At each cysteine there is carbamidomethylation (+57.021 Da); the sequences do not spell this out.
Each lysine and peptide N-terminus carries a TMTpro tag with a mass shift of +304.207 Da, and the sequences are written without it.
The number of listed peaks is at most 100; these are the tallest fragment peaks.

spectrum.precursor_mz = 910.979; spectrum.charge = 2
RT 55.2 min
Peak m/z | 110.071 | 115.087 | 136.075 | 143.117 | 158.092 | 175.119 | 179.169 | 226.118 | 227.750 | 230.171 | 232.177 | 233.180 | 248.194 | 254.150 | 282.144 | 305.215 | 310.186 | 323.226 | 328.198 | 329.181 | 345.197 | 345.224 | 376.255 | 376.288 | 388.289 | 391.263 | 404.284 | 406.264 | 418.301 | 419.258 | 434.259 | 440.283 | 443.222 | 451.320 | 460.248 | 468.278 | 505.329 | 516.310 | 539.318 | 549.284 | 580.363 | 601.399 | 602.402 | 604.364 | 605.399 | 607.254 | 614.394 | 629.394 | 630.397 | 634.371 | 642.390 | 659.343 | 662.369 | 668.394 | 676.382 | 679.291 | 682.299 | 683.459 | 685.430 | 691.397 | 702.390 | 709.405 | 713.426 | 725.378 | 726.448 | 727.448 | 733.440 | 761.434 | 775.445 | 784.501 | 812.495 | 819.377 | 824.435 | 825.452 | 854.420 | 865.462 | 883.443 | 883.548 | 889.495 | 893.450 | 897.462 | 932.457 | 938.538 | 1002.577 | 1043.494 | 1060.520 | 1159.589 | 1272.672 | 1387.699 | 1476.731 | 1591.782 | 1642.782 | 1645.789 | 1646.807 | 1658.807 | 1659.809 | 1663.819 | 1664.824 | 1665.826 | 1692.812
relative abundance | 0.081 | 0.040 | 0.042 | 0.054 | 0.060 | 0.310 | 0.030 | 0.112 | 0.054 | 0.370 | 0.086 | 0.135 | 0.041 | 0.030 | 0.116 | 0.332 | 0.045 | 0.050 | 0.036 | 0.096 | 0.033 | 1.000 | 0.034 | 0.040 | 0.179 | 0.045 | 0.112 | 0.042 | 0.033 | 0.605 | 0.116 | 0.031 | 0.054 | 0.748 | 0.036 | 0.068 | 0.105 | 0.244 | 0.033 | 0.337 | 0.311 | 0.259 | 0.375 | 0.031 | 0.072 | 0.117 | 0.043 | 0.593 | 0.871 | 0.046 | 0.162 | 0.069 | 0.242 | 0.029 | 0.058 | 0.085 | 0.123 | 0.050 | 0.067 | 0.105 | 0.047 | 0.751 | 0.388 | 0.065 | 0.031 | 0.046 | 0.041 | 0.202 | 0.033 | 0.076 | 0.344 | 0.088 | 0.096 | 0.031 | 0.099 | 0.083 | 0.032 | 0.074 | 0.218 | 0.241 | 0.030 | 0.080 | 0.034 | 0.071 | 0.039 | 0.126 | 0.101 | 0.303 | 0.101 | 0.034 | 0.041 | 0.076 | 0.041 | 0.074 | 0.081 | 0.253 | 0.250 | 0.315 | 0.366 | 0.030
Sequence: EDLVQICGAADGIR, 0.99
PTMs: only the fixed ones | Elemental formula: C70[13C]7H130N20[15N]2O26S | Theoretical neutral mass: 1819.9423 Da | Explained intensity: 27% | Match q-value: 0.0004 | Taxon: Homo sapiens | Neutral mass: 1819.943 Da
Fragment assignments: y1-17 (158.092); y1 (175.119); intact tag (305.215); y3-17 (328.198); y3 (345.224); a1 (406.264); b1 (434.259); y4-17 (443.222); y4 (460.248); b2 (549.284); a3 (634.371); y7 (659.343); b3 (662.369); a4 (733.440); b4 (761.434); y8 (819.377); b5 (889.495); y9 (932.457); b6 (1002.577); y10-17 (1043.494); y10 (1060.520); y11 (1159.589); y12 (1272.672); y13 (1387.699); b11 (1476.731)

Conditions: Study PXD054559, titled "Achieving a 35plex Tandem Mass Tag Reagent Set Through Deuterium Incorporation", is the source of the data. organism=Homo sapiens. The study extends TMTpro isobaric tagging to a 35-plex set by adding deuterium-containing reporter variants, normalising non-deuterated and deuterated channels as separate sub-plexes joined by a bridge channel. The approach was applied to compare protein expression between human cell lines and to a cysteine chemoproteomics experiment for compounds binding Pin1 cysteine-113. Experimental condition: material: cells. Digestion protease: trypsin. The technique used to fragment the peptides was HCD.